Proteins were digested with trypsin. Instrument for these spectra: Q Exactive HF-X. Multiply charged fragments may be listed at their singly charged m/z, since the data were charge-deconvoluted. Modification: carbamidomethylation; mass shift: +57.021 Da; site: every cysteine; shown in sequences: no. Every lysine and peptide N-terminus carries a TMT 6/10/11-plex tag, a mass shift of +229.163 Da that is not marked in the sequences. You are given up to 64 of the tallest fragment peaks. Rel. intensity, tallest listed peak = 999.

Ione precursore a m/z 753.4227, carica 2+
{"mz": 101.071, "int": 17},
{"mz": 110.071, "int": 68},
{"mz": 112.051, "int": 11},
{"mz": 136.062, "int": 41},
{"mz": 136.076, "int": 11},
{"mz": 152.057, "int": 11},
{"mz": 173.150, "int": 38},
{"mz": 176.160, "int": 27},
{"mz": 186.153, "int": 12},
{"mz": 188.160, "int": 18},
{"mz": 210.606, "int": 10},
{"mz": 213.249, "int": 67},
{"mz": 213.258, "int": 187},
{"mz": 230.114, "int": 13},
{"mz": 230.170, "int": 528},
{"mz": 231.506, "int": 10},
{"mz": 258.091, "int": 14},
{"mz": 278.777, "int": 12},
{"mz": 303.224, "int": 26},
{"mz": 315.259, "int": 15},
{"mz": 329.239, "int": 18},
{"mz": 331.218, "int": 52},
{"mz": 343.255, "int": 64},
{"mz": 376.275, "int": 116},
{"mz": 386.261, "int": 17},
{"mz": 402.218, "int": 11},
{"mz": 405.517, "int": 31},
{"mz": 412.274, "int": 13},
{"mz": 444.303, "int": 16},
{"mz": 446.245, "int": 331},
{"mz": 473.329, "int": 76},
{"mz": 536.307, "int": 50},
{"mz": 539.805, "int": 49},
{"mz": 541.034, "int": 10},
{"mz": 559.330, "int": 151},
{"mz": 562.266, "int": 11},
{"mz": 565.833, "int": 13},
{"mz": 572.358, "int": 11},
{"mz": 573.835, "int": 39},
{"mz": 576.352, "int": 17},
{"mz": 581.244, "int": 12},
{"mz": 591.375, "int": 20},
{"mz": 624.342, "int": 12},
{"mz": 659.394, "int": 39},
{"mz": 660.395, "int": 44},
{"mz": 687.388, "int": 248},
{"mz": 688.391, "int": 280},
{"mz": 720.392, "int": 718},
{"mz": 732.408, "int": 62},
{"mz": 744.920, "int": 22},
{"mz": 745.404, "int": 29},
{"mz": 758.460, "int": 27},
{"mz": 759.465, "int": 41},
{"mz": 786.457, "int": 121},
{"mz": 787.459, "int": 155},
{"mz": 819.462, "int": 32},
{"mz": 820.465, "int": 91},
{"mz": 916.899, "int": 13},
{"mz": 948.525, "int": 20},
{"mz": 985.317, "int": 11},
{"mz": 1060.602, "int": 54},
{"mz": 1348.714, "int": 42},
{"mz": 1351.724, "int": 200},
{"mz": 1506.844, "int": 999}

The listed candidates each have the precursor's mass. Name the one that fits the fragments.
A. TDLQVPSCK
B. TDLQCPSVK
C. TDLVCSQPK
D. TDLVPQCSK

The answer is A. Per candidate, the matched b and y ions number 10 for A, 7 for B, 6 for C and 5 for D.

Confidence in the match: very high
Ions assigned: y1 (376.275), y2 (536.307), y4 (720.392), y5 (819.462), y7 (1060.602), b1 (331.218), b2 (446.245), b3 (559.330), b4 (687.388), b5 (786.457), a1 (303.224), a4 (659.394), a5 (758.460), Imm-Q (101.071), cleaved tag (230.170)